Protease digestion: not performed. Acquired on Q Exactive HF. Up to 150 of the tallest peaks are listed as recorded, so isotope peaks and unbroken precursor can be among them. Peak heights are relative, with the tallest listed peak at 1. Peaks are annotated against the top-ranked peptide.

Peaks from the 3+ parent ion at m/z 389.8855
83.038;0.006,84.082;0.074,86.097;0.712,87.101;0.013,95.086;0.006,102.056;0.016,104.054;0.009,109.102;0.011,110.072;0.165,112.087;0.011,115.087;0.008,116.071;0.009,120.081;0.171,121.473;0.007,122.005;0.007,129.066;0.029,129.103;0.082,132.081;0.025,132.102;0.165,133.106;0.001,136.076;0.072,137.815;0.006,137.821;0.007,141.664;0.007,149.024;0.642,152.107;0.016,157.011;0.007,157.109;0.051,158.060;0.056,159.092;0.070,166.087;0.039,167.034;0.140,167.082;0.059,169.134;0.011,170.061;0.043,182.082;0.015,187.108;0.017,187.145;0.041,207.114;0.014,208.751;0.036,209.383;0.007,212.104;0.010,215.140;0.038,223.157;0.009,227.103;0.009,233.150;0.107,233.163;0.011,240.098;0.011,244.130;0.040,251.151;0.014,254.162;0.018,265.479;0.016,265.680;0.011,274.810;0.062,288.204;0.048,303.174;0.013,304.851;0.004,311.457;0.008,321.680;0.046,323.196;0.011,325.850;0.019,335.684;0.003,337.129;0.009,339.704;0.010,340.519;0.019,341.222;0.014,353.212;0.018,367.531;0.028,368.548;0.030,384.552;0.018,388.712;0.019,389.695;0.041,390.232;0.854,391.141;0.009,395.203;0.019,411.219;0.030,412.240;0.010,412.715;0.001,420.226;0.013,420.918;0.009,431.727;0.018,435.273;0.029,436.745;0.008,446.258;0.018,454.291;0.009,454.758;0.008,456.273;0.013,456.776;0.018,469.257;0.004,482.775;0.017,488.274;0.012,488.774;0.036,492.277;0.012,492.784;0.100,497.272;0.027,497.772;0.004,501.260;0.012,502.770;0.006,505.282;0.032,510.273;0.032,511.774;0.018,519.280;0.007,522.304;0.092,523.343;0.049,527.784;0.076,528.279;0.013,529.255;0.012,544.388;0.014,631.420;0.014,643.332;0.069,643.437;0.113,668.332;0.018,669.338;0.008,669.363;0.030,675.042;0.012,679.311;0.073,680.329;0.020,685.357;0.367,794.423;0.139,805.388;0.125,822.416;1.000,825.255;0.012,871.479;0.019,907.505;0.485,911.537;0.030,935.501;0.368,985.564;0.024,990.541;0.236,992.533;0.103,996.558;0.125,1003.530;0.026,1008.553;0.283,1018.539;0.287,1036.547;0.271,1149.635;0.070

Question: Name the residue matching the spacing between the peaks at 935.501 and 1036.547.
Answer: The residue matching the gap of 101.046 is threonine (T), residue mass 101.048.

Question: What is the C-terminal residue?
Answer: Leucine or isoleucine, written L/I.

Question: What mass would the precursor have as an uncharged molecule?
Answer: The value is 1166.635 Da, the product of (m/z − 1.00728) and 3.

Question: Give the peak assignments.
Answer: 132.102 [y1] | 233.150 [y2] | 254.162 [b2] | 529.255 [b5] | 685.357 [b6] | 822.416 [b7] | 935.501 [b8] | 1036.547 [b9] | 215.140 [y2-H2O] | 497.272 [y9-H2O^2] | 668.332 [b6-NH3] | 805.388 [b7-NH3] | 1018.539 [b9-H2O] | 501.260 [a5] | 794.423 [a7] | 907.505 [a8] | 1008.553 [a9] | 223.157 [int. HL-CO] | 251.151 [int. HL] | 86.097 [Imm-L/I] | 110.072 [Imm-H] | 112.087 [Imm-R-NH3] | 87.101 [Imm-L/I iso1] | 133.106 [y1 iso1] | 497.772 [y9-H2O^2 iso1] | 669.338 [b6-NH3 iso1]

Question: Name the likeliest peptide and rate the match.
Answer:
  RPTCARHLTL (confidence 0.99)

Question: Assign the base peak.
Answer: The peak at m/z 822.416 comes from b7, that is, the first 7 residues (RPTCARH), charge 1+.

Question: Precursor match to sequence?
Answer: The calculated value is m/z 389.8854, and the resulting error is +0.4 ppm.